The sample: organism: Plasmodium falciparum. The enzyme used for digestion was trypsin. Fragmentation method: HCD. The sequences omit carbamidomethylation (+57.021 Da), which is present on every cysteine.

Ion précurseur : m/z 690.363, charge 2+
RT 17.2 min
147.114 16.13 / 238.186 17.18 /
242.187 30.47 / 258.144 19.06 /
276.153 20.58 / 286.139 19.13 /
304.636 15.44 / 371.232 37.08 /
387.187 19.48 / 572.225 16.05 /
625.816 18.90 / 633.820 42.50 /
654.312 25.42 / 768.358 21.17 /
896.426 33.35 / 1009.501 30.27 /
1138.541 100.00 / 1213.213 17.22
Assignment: LKELQNSYQEK [99%]
Formula: C60H98N16O21
Calculated monoisotopic mass: 1378.7092 Da
Share of listed intensity explained: 79%
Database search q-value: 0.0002
Measured neutral mass: 1378.711 Da
Residues whose order the peaks leave open: S7-Q9
Assigned peaks: y9 (1138.541) | y10^2 (633.820) | b3 (371.232) | y7 (896.426) | b2 (242.187) | y8 (1009.501) | y5 (654.312) | y6 (768.358) | y2 (276.153) | y3-NH3 (387.187) | y2-H2O (258.144) | y1 (147.114)